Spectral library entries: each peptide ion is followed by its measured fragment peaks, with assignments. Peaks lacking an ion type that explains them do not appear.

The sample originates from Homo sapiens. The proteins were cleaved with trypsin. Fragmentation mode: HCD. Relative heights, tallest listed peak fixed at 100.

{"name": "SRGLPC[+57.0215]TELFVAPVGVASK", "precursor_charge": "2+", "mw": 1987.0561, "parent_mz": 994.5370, "peakList": [[147.113, 23, "y1"], [169.097, 7, "AP internal"], [169.134, 16, "PV-CO internal"], [197.128, 14, "PV internal"], [216.135, 10, "y2-H2O"], [234.145, 38, "y2"], [254.150, 21, "PVG internal"], [305.182, 47, "y3"], [325.187, 22, "APVG internal"], [353.219, 15, "PVGV internal"], [404.250, 11, "y4"], [414.247, 19, "b4"], [424.256, 14, "PVGVA internal"], [461.272, 40, "y5"], [581.288, 8, "b10²⁺"], [639.383, 25, "y7-H2O"], [657.394, 84, "y7"], [666.346, 8, "b12²⁺"], [728.431, 39, "y8"], [827.507, 8, "y9"], [901.422, 15, "b8"], [974.572, 8, "y10"], [985.538, 7, "parent-H2O²⁺"], [1014.500, 18, "b9"], [1161.576, 25, "b10"], [1260.641, 46, "b11"], [1303.683, 21, "a12"], [1331.677, 100, "b12"], [1499.800, 8, "a14"], [1527.809, 17, "b14"], [1574.816, 9, "y15"], [1584.822, 9, "b15"], [1655.895, 10, "a16"], [1683.896, 17, "b16"], [1754.940, 12, "b17"]]}
Estimated probability: 0.99

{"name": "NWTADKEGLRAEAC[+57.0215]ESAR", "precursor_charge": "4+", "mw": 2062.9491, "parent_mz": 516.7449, "peakList": [[102.055, 17, "immonium E"], [133.043, 17, "immonium C(cam)"], [145.097, 21, "TA-CO internal"], [158.093, 6, "y1-NH3"], [159.091, 36, "immonium W"], [173.092, 13, "TA internal"], [175.119, 21, "y1"], [244.130, 9, "DK internal"], [246.156, 11, "y2"], [273.134, 66, "a2"], [283.118, 7, "b2-H2O"], [284.102, 10, "b2-NH3"], [301.129, 17, "b2"], [311.634, 6, "y5²⁺"], [333.188, 44, "y3"], [444.217, 9, "y4-H2O"], [462.230, 33, "y4"], [492.913, 12, "y13³⁺"], [512.491, 6, "parent-NH3⁴⁺"], [525.246, 9, "y9²⁺"], [531.254, 17, "y14³⁺"], [554.934, 31, "y15³⁺"], [588.616, 100, "y16³⁺"], [610.295, 64, "y11²⁺"], [622.262, 11, "y5"], [650.640, 10, "y17³⁺"], [665.811, 9, "y12-H2O²⁺"], [674.817, 56, "y12²⁺"], [693.295, 8, "y6"], [721.856, 5, "b13²⁺"], [738.864, 22, "y13²⁺"], [796.378, 33, "y14²⁺"], [831.896, 12, "y15²⁺"], [882.424, 5, "y16²⁺"], [893.375, 6, "y8"]]}
Estimated probability: 0.99

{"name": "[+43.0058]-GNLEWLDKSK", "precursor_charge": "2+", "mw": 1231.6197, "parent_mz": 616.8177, "peakList": [[86.097, 100, "immonium L/I"], [87.056, 23, "immonium N"], [101.035, 18, "b1"], [102.055, 10, "immonium E"], [129.102, 88, "y1-H2O"], [130.086, 21, "y1-NH3"], [147.113, 29, "y1"], [159.092, 20, "immonium W"], [200.139, 17, "NL-CO internal"], [215.077, 71, "b2"], [215.139, 11, "LE-CO internal"], [216.135, 8, "y2-H2O"], [225.124, 8, "LE-H2O internal"], [228.135, 8, "NL internal"], [234.145, 19, "y2"], [243.134, 10, "LE internal"], [244.129, 15, "DK internal"], [300.167, 26, "a3"], [316.130, 9, "EW internal"], [328.162, 22, "b3"], [357.214, 11, "LDK internal"], [362.239, 19, "y3"], [440.173, 4, "b4-NH3"], [457.203, 8, "b4"], [477.266, 17, "y4"], [590.348, 16, "y5"], [776.429, 27, "y6"], [887.456, 8, "y7-H2O"], [905.471, 13, "y7"]]}
Estimated probability: 0.99